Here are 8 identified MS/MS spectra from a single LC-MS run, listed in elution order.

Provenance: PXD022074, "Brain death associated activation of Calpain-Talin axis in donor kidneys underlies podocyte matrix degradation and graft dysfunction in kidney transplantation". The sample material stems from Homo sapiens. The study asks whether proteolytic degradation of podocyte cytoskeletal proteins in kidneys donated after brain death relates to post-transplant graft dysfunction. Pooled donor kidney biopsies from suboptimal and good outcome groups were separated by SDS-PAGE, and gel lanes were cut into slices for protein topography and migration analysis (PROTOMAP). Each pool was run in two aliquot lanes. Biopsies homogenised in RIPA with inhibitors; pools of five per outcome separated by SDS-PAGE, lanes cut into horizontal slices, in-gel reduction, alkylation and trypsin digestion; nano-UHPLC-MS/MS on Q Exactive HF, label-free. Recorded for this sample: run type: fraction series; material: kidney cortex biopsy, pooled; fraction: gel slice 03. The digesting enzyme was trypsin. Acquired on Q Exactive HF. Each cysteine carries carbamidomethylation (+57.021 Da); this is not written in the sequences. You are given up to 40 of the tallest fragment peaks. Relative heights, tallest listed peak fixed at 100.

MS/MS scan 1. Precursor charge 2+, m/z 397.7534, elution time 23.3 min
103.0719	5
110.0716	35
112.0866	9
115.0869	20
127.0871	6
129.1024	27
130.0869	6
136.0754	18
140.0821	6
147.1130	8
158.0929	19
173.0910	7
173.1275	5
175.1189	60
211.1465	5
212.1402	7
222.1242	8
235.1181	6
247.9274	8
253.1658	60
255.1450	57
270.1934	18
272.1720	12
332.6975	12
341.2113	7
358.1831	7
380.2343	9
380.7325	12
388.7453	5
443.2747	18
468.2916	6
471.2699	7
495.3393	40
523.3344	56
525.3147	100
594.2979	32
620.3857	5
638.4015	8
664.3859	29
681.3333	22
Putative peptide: LRGPVPR
Confidence: 0.99
Species: Homo sapiens
Precursor neutral mass: 793.492 Da
Order taken from the database: P4-V5
Explained peaks: 525.3147 y5+, 175.1189 y1+, 253.1658 b2-NH3+, 255.1450 y2-NH3+, 523.3344 b5+, 495.3393 a5+, 664.3859 y6-NH3+, 158.0929 y1-NH3+, 270.1934 b2+, 272.1720 y2+, 332.6975 y6-NH3++, 112.0866 imm(R-NH3), 341.2113 y6++, 468.2916 y4+, 620.3857 b6+, 388.7453 precursor-H2O++

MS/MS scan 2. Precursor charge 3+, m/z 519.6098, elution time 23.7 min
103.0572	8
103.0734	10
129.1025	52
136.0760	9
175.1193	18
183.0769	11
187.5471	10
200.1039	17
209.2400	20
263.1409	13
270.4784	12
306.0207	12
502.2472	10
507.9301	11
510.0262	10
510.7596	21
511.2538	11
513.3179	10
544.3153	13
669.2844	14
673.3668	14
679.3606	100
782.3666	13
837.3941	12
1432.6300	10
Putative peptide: AQAEREAKELQQR
Confidence: 0.90
Species: Homo sapiens
Precursor neutral mass: 1555.808 Da
Order taken from the database: A1-Q2, A3-K8, L10-Q12
Explained peaks: 679.3606 y11++, 175.1193 y1+, 200.1039 b2+, 673.3668 y5+, 544.3153 y4+, 183.0769 b2-NH3+

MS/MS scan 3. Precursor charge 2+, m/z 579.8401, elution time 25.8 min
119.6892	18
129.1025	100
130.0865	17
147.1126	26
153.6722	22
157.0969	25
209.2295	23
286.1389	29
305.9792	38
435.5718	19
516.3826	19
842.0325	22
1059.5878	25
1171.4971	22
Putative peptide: VGEIEDKLKK
Confidence: 0.99
Species: Homo sapiens
Precursor neutral mass: 1157.666 Da
Order taken from the database: V1-G2, I4-D6, K7-K9
Explained peaks: 129.1025 a2+, 286.1389 b3+, 147.1126 y1+, 157.0969 b2+, 516.3826 y4+, 130.0865 y1-NH3+

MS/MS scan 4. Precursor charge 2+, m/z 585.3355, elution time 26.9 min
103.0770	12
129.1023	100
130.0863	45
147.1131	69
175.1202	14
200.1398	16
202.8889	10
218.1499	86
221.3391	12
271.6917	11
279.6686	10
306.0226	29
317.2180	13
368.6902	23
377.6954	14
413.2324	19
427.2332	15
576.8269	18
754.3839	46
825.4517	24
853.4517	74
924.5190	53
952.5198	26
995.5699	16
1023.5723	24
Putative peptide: QRVGPESVVAK
Confidence: 0.90
Species: Homo sapiens
Precursor neutral mass: 1168.656 Da
Order taken from the database: Q1-S7
Explained peaks: 129.1023 y1-H2O+, 218.1499 y2+, 853.4517 b8+, 147.1131 y1+, 754.3839 b7+, 130.0863 y1-NH3+, 952.5198 b9+, 825.4517 a8+, 368.6902 b7-H2O++, 576.8269 precursor-NH3++, 200.1398 y2-H2O+, 427.2332 b8++, 377.6954 b7++, 317.2180 y3+

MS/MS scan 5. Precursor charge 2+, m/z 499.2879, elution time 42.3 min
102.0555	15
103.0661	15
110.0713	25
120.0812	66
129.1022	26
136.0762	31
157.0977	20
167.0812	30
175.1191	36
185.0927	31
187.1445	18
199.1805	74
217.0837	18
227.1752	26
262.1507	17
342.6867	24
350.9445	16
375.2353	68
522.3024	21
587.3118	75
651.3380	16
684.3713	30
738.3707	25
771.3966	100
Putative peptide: ILSPPDISR
Confidence: 0.99
Species: Homo sapiens
Precursor neutral mass: 996.561 Da
Order taken from the database: P5-D6
Explained peaks: 771.3966 y7+, 587.3118 y5+, 199.1805 a2+, 375.2353 y3+, 175.1191 y1+, 185.0927 internal SP, 684.3713 y6+, 167.0812 internal SP-H2O, 227.1752 b2+, 342.6867 y6++, 157.0977 internal SP-CO, 262.1507 y2+

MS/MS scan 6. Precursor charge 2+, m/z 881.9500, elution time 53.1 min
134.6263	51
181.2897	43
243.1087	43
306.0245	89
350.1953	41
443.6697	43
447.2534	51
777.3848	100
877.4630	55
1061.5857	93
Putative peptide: AGNQSMIALTTDLQATK
Confidence: 0.90
Species: Homo sapiens
Precursor neutral mass: 1761.885 Da
Order taken from the database: A1-N3, Q4-I7, A8-L9, T10-L13, Q14-K17
Explained peaks: 1061.5857 y10+, 877.4630 y8+, 447.2534 y4+, 243.1087 b3+

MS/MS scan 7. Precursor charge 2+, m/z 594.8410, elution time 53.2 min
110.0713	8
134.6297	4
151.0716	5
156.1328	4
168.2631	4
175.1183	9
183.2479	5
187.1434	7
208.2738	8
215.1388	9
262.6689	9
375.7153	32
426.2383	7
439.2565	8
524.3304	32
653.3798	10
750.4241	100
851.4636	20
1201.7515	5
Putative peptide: [Gln->pyro-Glu]-QLLTPEHVLR
Confidence: 0.99
Species: Homo sapiens
Precursor neutral mass: 1187.667 Da
Order taken from the database: Q1-L3, H7-L9
Explained peaks: 750.4241 y6+, 524.3304 y4+, 375.7153 y6++, 851.4636 y7+, 653.3798 y5+, 215.1388 internal LT, 175.1183 y1+, 110.0713 imm(H), 439.2565 b4+, 187.1434 internal LT-CO, 426.2383 y7++

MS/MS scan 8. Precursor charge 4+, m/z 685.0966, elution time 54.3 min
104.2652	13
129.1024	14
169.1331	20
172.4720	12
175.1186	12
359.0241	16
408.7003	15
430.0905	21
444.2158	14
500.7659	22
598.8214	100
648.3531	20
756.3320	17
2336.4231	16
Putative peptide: FNDEHIPESPYLVPVIAPSDDARR
Confidence: 0.90
Species: Homo sapiens
Precursor neutral mass: 2736.357 Da
Order taken from the database: F1-I6, P7-L12, P14-V15, P18-R23
Explained peaks: 598.8214 y11++, 500.7659 y9++, 648.3531 y12++, 756.3320 b6+, 408.7003 y7++, 444.2158 y8++, 175.1186 y1+